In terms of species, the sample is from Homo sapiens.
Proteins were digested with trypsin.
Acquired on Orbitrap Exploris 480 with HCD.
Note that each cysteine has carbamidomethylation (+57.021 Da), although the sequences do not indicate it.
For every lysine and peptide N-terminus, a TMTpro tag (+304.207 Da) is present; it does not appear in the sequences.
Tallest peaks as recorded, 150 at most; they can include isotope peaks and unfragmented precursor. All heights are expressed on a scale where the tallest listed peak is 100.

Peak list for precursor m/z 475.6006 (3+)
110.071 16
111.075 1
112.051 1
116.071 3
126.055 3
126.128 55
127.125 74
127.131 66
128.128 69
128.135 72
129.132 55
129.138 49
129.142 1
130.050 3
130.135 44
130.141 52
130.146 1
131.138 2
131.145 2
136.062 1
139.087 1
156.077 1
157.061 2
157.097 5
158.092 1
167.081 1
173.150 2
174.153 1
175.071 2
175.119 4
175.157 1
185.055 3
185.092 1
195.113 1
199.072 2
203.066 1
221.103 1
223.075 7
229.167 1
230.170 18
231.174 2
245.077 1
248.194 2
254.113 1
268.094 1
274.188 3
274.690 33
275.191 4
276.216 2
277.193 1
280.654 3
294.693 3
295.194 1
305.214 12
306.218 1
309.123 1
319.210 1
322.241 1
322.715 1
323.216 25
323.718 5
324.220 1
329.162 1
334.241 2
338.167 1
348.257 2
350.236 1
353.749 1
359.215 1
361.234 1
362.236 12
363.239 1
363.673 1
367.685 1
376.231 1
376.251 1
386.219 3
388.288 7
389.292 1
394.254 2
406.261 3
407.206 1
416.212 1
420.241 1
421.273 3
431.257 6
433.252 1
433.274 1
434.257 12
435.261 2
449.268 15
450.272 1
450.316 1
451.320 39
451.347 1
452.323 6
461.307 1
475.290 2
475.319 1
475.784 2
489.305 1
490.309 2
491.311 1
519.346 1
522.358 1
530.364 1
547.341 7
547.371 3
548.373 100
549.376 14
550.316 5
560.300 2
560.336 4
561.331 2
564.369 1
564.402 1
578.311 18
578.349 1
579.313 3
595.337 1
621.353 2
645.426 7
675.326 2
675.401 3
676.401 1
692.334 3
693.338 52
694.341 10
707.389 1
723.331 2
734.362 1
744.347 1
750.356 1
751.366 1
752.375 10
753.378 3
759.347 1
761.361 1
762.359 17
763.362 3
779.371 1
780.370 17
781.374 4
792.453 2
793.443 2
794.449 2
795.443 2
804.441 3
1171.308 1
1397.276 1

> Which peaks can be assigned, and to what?
ion	m/z
y1 +K	451.320
y2 +P	548.373
y2(2+)	274.690
y3 +P	645.426
y3(2+)	323.216
b1 +G	362.236
b2 +S	449.268
b3 +E	578.311
b4 +D	693.338
b5 +S	780.370
y2-H2O	530.364
b2-H2O	431.257
b3-H2O	560.300
b4-H2O	675.326
b5-H2O	762.359
a1	334.241
a2	421.273
a3	550.316
a5	752.375
SP-CO internal	157.097
SP-H2O internal	167.081
DS-CO internal	175.071
DS-H2O internal	185.055
SP internal	185.092
PP internal	195.113
DS internal	203.066
ED internal	245.077
tag ion	305.214
tag reporter	126.128
tag reporter	127.125
tag reporter	127.131
tag reporter	128.128
tag reporter	128.135
tag reporter	129.132
tag reporter	129.138
tag reporter	129.142
tag reporter	130.135
tag reporter	130.141
tag reporter	130.146
tag reporter	131.138
tag reporter	131.145
y2(2+) iso1	275.191
tag ion iso1	306.218
y3(2+) iso1	323.718
y3(2+) iso2	324.220
b1 iso1	363.239
b2 iso1	450.272
y1 iso1	452.323
y2 iso1	549.376
b3 iso1	579.313
b4 iso1	694.341
a5 iso1	753.378
b5-H2O iso1	763.362
b5 iso1	781.374

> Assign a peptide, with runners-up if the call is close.
GSEDSPPK
Assignment confidence: 99%
Runners-up: none found

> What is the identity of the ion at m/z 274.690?
At m/z 274.690: y2(2+), corresponding to the last 2 residues (PK), charge 2+.